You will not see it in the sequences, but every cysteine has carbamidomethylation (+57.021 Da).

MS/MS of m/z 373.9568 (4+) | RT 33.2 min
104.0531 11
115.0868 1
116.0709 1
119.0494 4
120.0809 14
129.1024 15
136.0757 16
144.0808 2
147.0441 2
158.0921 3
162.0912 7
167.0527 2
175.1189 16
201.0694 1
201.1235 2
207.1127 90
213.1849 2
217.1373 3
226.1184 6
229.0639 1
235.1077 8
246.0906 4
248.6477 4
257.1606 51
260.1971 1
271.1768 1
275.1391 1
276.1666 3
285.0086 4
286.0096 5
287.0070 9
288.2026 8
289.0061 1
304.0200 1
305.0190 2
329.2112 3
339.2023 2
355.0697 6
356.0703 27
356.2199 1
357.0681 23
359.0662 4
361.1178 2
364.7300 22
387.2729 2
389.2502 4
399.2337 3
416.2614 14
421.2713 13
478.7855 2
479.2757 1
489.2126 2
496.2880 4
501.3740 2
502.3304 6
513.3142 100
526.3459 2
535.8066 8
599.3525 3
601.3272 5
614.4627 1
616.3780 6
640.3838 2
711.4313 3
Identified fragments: 175.1189 (y_1 +R); 288.2026 (y_2 +L); 387.2729 (y_3 +V); 329.2112 (y_5++ +NR); 364.7300 (y_6++ +A); 421.2713 (y_7++ +I); 478.7855 (y_8++ +D); 535.8066 (y_10++ +GG); 601.3272 (y_11++ +M); 158.0921 (y_1-NH3); 271.1768 (y_2-NH3); 526.3459 (y_4-NH3); 640.3838 (y_5-NH3); 711.4313 (y_6-NH3); 356.2199 (y_6-NH3++); 275.1391 (b_2-NH3); 246.0906 (int(MGG)); 361.1178 (int(MGGD)); 104.0531 (immonium M); 136.0757 (immonium Y)
Leading candidate: YKMGGDIANRVLR 0.99
PTMs: none
Theoretical neutral mass: 1491.7980 Da
Mass error: +0.1 ppm
Matched intensity: 22%
Bond coverage: 9 of 12
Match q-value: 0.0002
Protein: Proliferation-associated protein 2G4 (PA2G4, Q9UQ80)
Location: 21-33
Neutral mass: 1491.798 Da
Residues whose order the peaks leave open: Y1-K2, N9-R10

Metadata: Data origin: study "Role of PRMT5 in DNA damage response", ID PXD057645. The biological source of the sample is Homo sapiens. Protease for the digest: trypsin. Which instrument and fragmentation? Orbitrap Exploris 240 and HCD.